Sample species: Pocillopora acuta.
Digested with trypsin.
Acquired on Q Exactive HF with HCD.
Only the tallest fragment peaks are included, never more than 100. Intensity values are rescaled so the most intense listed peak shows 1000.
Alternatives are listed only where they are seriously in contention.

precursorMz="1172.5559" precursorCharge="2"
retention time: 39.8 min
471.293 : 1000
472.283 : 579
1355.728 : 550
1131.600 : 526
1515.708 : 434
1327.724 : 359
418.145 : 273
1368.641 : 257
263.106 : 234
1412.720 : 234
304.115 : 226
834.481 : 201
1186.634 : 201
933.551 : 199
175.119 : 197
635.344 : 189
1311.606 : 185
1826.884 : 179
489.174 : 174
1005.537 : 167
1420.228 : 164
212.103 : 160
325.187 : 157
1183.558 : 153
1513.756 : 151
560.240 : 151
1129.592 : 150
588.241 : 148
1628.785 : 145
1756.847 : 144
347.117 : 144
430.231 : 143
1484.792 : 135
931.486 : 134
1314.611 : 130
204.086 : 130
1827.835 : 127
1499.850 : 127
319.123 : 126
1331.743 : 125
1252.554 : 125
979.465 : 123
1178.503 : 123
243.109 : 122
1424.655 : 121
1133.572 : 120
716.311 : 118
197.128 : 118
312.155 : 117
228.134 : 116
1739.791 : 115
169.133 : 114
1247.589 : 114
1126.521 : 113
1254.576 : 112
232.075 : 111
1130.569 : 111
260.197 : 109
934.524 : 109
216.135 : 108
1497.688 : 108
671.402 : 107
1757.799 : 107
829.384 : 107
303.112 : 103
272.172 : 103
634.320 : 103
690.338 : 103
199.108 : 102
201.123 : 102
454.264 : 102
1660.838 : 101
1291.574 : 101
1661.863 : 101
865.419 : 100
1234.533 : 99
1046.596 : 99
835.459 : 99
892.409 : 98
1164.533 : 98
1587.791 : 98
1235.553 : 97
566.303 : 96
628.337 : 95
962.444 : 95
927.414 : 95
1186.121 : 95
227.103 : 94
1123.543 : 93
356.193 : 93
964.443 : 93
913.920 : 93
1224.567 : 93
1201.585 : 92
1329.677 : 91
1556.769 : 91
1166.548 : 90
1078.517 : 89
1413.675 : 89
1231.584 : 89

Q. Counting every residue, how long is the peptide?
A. A total of 22 residues.

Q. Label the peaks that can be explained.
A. y4 (472.283), y5 (635.344), y7 (865.419), y8 (979.465), y9 (1126.521), y10 (1183.558), y11 (1254.576), y12 (1311.606), y13 (1368.641), y14 (1515.708), y15 (1628.785), y16 (1756.847), b2 (232.075), b3 (303.112), b4 (418.145), b5 (489.174), b6 (588.241), b7 (716.311), b8 (829.384), y4-H2O (454.264), y8-NH3 (962.444), y10-NH3 (1166.548), y14-H2O (1497.688), GGAG internal (243.109)

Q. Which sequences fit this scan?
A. C[+57.0215]AADAVQIFGGAGFNTEYPVEK, probable, 90%

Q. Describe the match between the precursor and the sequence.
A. We calculate m/z 1172.5494, so the error is +5.6 ppm.